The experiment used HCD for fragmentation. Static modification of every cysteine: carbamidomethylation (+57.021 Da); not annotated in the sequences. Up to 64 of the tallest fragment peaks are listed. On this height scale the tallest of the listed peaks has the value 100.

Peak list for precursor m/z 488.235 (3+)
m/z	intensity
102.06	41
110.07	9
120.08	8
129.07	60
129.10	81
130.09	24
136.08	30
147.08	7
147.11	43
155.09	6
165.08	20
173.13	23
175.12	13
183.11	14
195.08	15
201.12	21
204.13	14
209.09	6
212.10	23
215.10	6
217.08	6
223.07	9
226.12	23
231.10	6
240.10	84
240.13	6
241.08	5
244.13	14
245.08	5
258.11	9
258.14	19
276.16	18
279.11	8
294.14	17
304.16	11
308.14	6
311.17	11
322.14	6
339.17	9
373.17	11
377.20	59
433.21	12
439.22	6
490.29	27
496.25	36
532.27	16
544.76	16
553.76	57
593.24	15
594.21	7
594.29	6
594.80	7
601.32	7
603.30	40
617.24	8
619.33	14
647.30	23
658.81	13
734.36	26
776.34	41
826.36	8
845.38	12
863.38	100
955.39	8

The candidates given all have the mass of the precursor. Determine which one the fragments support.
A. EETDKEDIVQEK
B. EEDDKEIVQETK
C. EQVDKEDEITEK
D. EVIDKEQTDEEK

Choice C (EQVDKEDEITEK). b and y ions matched: 2 for A, 3 for B, 10 for C and 2 for D.

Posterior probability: 0.99
Explained peaks: 240.10 is b2-H2O+ | 129.10 is y1-H2O+ | 377.20 is y3+ | 553.76 is y9++ | 147.11 is y1+ | 102.06 is a1+ | 603.30 is y10++ | 496.25 is y8++ | 490.29 is y4+ | 734.36 is y6+ | 130.09 is y1-NH3+ | 258.14 is y2-H2O+ | 276.16 is y2+ | 544.76 is y9-H2O++ | 244.13 is int DK | 619.33 is y5+ | 658.81 is y11-NH3++ | 373.17 is int DKE | 258.11 is b2+ | 339.17 is b3-H2O+ | 826.36 is b7-H2O+ | 955.39 is b8-H2O+ | 594.80 is y10-H2O++ iso1 | 601.32 is y5-H2O+ | 594.29 is y10-H2O++ | 215.10 is int VD | 217.08 is int ED-CO | 231.10 is int TE | 245.08 is int ED | 241.08 is b2-NH3+